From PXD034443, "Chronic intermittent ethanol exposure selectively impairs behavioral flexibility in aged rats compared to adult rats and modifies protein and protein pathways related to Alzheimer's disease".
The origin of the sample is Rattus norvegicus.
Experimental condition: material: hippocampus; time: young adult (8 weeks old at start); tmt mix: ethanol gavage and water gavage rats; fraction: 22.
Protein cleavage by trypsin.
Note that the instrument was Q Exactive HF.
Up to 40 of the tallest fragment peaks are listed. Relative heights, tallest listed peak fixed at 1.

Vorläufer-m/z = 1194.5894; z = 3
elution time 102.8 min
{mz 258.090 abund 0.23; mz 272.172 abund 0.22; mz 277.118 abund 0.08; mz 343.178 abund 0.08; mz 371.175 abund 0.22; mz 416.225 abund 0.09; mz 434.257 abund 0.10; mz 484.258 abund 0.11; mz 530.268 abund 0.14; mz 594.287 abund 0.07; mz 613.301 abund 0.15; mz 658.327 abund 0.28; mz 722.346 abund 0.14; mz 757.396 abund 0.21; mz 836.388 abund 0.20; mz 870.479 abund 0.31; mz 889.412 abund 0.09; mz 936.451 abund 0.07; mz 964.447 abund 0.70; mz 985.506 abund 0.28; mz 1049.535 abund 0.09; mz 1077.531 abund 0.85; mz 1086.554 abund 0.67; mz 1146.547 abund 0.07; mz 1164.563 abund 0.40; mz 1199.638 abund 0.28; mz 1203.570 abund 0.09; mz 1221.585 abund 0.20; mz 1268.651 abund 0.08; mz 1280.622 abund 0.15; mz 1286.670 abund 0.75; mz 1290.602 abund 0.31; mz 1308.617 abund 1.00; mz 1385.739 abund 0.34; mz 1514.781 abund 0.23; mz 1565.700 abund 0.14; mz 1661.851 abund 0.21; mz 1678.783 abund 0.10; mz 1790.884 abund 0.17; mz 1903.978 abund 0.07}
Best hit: [TMTpro]-EC[Carbamidomethyl]QNQISGSPC[Carbamidomethyl]ILEFEVSITDLVQNGSPR (confident)
Modified residues: a TMTpro tag on the N-terminus, carbamidomethylation on C2 and carbamidomethylation on C11; Elemental formula: C145[13C]7H246N40[15N]2O53S2; Precursor mass error: +0.0 ppm; Intensity explained: 98%; Observed mass: 3580.746 Da
Assignments: 1308.617: b9+; 1077.531: b6+; 1286.670: y12+; 964.447: b5+; 1086.554: y10+; 1164.563: b7+; 1385.739: y13+; 1290.602: b9-H2O+; 870.479: y8+; 658.327: y6+; 1199.638: y11+; 985.506: y9+; 258.090: internal-PC[Carbamidomethyl]; 1514.781: y14+; 371.175: internal-PC[Carbamidomethyl]I; 272.172: y2+; 1661.851: y15+; 757.396: y7+; 1221.585: b8+; 836.388: b4+; 1790.884: y16+; 613.301: internal-PC[Carbamidomethyl]ILE; 1280.622: a9+; 722.346: b3+; 1565.700: b11+; 530.268: y5+; 484.258: internal-PC[Carbamidomethyl]IL; 1678.783: b12+; 434.257: b1+; 416.225: y4+; 1049.535: a6+; 1203.570: b8-H2O+; 1268.651: y12-H2O+; 277.118: internal-EF; 936.451: a5+; 1146.547: b7-H2O+; 1903.978: y17+; 594.287: b2+